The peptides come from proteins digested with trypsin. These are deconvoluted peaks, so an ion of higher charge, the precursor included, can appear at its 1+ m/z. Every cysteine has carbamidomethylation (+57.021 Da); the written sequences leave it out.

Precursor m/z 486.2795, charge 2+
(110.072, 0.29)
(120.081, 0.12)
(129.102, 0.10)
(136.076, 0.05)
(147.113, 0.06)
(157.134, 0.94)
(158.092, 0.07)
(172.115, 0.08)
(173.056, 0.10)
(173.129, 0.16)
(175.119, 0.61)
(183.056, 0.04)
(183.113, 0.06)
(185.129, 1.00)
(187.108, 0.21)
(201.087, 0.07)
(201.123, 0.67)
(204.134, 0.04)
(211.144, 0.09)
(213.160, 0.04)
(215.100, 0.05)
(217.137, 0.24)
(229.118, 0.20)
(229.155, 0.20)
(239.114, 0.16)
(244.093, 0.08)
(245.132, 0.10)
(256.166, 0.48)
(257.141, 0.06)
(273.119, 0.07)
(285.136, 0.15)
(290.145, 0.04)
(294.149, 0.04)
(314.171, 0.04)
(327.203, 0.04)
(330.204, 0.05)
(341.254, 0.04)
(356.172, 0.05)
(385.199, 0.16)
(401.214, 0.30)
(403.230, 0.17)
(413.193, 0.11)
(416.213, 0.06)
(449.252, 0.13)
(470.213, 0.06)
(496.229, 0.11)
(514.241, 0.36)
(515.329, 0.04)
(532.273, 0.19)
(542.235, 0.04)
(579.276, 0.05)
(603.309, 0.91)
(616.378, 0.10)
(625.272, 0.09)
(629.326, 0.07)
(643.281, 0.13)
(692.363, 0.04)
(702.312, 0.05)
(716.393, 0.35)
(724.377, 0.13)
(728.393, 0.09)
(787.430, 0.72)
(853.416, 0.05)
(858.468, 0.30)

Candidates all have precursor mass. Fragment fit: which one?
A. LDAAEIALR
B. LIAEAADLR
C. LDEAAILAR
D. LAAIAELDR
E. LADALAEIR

(D)
For the b and y ions, the match counts are 3 for A, 3 for B, 3 for C, 10 for D and 4 for E.

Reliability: firm, 99%
Assignments:
| m/z | ion |
|---|---|
| 157.134 | a(2) |
| 158.092 | y(1)-NH3 |
| 175.119 | y(1) |
| 185.129 | b(2) |
| 201.087 | int. AE |
| 201.123 | int. LD-CO |
| 229.118 | int. LD |
| 256.166 | b(3) |
| 273.119 | y(2)-NH3 |
| 290.145 | y(2) |
| 314.171 | int. IAE |
| 327.203 | int. AAIA |
| 403.230 | y(3) |
| 532.273 | y(4) |
| 603.309 | y(5) |
| 716.393 | y(6) |
| 787.430 | y(7) |
| 858.468 | y(8) |